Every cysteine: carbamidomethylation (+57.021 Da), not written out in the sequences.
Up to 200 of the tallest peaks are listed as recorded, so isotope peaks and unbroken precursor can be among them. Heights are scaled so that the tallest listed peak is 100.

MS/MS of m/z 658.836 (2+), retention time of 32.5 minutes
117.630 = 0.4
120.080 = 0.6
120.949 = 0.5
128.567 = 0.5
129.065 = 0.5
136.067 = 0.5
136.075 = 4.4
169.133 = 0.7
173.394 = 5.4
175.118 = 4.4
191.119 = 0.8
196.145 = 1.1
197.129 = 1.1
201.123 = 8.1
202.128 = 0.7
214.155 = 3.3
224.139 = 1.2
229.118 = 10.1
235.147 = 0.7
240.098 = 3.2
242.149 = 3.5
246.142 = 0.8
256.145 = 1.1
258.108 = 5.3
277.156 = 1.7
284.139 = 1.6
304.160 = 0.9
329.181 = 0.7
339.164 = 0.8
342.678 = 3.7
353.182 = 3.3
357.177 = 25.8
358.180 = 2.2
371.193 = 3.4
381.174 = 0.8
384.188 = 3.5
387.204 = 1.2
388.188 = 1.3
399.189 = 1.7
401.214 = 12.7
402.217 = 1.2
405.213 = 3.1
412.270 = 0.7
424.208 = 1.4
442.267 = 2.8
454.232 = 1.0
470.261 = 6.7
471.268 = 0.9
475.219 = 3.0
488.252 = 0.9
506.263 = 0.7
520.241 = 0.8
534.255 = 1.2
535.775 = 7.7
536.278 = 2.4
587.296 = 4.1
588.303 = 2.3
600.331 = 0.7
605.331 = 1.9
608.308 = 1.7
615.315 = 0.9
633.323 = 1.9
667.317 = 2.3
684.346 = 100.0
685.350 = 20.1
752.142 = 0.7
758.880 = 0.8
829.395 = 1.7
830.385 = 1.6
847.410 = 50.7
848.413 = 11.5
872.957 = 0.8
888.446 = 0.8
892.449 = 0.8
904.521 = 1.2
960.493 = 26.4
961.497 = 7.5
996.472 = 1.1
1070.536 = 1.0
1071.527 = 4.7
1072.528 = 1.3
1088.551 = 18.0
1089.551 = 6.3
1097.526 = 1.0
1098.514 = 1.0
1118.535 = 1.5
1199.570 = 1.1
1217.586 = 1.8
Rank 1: VEQLYPWPER - 99%
Chemical formula: C62H89N15O17 | Intensity explained: 91% | Cleavages seen: 9 of 9 | Measured neutral mass: 1315.657 Da | Residues the ladder does not order: none
Explained peaks: y5 (684.346) | y6 (847.410) | y7 (960.493) | b3 (357.177) | y5+i (685.350) | y8 (1088.551) | y3 (401.214) | y6+i (848.413) | b2 (229.118) | a2 (201.123) | y8-18^2 (535.775) | y7+i (961.497) | b4 (470.261) | y8+i (1089.551) | int. EQ (258.108) | y8-17 (1071.527) | y1 (175.118) | Imm-Y (136.075) | y4 (587.296) | y5^2 (342.678) | y3-17 (384.188) | int. QL (242.149) | int. EQL (371.193) | int. QL-28 (214.155) | int. EQL-18 (353.182) | int. EQ-18 (240.098) | int. QLY (405.213) | a4 (442.267) | y8-18^2+i (536.278) | y4+i (588.303) | y5-17 (667.317) | b3+i (358.180) | b5 (633.323) | a5 (605.331) | y9 (1217.586) | int. LY (277.156) | y6-18 (829.395) | int. PW (284.139) | y6-17 (830.385) | y6^2 (424.208) | y8-17+i (1072.528) | int. EQLY (534.255) | y3+i (402.217) | int. PW-28 (256.145) | b8-17 (996.472) | y8-18 (1070.536) | y2 (304.160) | b4+i (471.268) | b5-18 (615.315) | b3-18 (339.164) | a2+i (202.128) | a3 (329.181)

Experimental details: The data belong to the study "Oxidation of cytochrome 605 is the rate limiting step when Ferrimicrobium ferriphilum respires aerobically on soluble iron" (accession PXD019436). Sample from Ferrimicrobium acidiphilum DSM 19497. Sample details: run type: fraction series; strain: DSM 19497; material: cells; fraction: basic reverse phase fraction 09. For digestion, trypsin was used. Spectra were recorded on Orbitrap Fusion using HCD fragmentation.